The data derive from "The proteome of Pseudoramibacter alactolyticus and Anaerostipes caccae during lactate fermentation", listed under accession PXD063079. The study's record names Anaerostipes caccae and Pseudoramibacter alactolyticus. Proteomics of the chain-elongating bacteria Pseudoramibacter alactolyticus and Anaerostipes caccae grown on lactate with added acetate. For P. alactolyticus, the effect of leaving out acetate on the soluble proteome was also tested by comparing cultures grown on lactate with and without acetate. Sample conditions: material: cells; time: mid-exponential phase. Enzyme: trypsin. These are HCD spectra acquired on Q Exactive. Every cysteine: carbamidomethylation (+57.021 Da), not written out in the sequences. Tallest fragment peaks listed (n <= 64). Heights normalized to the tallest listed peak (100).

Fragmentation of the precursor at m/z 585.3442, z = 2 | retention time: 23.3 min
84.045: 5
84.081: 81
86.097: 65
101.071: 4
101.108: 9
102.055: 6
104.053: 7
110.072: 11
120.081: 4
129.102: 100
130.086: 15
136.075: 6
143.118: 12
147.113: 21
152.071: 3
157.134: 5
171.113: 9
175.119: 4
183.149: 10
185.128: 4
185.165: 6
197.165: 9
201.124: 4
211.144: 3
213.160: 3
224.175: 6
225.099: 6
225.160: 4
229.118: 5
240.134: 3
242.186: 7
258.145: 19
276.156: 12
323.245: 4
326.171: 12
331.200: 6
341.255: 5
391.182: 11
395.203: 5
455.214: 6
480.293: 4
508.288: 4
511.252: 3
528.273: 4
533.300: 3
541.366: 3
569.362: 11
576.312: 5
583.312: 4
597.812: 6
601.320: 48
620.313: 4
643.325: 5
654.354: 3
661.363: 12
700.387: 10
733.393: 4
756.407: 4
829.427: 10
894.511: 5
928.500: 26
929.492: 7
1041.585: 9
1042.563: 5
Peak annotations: 129.102 is y1-H2O, 84.081 is immonium K-NH3, 86.097 is immonium L/I, 601.320 is y5, 928.500 is y8, 147.113 is y1, 258.145 is y2-H2O, 130.086 is y1-NH3, 276.156 is y2, 326.171 is EVP internal, 391.182 is y3, 569.362 is b5, 183.149 is PI-CO internal, 829.427 is y7, 700.387 is y6, 101.108 is a1, 1041.585 is y9, 242.186 is b2, 455.214 is PIDE internal, 224.175 is b2-H2O, 185.165 is LV-CO internal, 102.055 is immonium E, 84.045 is immonium E-H2O, 341.255 is b3, 229.118 is VE internal, 323.245 is b3-H2O, 201.124 is VE-CO internal, 225.160 is b2-NH3, 583.312 is y5-H2O, 211.144 is PI internal, 213.160 is LV internal
Rank 1: KLVEVPIDEK
Certainty: 99%
Formula: C53H92N12O17
Calculated mass: 1168.6703 Da
Matched intensity: 75%
Cleavages seen: 8 of 9
Source protein: Small ribosomal subunit protein uS5 (rpsE, B0MGV4)
Protein positions: 72-81
Taxon: Anaerostipes caccae
Precursor neutral mass: 1168.674 Da
Order not shown by the fragments: P6-I7